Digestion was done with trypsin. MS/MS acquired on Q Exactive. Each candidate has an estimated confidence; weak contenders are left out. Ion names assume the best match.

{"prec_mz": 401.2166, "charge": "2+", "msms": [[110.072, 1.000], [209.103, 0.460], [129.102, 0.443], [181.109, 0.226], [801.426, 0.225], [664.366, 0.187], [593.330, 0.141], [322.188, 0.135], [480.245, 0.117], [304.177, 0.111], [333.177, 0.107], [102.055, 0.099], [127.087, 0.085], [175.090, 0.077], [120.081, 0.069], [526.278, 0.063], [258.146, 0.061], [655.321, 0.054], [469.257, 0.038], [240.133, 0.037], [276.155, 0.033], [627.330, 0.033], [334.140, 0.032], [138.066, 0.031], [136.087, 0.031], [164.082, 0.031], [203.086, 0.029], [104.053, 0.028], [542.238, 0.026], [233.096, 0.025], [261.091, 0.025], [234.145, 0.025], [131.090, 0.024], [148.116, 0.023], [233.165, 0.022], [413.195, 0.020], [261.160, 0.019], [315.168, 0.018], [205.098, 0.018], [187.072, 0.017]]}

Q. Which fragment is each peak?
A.
ion	m/z
y2 +EK	276.155
y3 +G	333.177
y4 +F	480.245
y5 +I	593.330
y6 +A	664.366
b2 +HA	209.103
b3 +I	322.188
b4 +F	469.257
b5 +G	526.278
b6 +E	655.321
y1-H2O	129.102
y2-H2O	258.146
y3-H2O	315.168
b3-H2O	304.177
a2	181.109
parent	801.426
int. GE	187.072
int. FG	205.098
int. IF-CO	233.165
int. IF	261.160
int. FGE	334.140
E immonium	102.055
H immonium	110.072
F immonium	120.081

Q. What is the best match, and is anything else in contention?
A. HAIFGEK
Assignment confidence: 99%